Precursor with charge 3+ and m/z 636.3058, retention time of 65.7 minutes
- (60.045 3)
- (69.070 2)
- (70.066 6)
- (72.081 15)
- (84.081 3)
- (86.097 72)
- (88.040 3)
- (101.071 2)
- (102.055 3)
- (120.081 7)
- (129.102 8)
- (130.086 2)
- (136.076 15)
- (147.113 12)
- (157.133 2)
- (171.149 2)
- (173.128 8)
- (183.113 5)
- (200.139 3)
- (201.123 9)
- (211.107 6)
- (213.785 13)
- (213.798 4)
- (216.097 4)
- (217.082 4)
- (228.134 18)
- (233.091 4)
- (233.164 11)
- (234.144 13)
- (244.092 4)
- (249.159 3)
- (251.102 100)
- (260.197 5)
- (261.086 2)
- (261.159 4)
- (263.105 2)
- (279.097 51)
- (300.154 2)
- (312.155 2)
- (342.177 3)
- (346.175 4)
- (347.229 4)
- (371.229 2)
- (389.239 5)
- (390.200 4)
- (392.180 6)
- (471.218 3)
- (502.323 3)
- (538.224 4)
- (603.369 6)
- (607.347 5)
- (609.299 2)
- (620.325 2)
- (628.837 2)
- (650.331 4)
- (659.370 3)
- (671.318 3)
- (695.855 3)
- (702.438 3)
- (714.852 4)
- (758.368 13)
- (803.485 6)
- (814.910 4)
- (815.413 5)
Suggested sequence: DYISESGEQKYPYISK - 99%
Calculated monoisotopic mass: 1905.8996 Da
Precursor mass error: -2.1 ppm
Explained intensity: 68%
Cleavages seen: 8 of 15
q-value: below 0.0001
Residues the ladder does not order: D1-Y2, S6-Y11, P12-Y13
Assigned peaks: y_1 (147.113), y_2 (234.144), y_3 (347.229), y_5 (607.347), y_11^2 (650.331), y_12^2 (714.852), y_13^2 (758.368), y_14^2 (814.910), b_2 (279.097), b_3 (392.180), y_1-H2O (129.102), y_1-NH3 (130.086), b_2-H2O (261.086), a_1 (88.040), a_2 (251.102), internal-IS-CO (173.128), internal-IS-H2O (183.113), internal-IS (201.123), internal-SE (217.082), immonium S (60.045), immonium P (70.066), immonium K-NH3 (84.081), immonium L/I (86.097), immonium Q (101.071), immonium E (102.055), immonium Y (136.076), y_14^2 13C (815.413)

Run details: This sample is of Cryptococcus neoformans VNI origin. Experimental condition: strain: clinical isolate 2807 (VNI); material: cytoplasmic protein extract of yeast cells; medium: minimal medium. Digestion of the proteins employed trypsin. The experiment used Q Exactive HF as its mass spectrometer.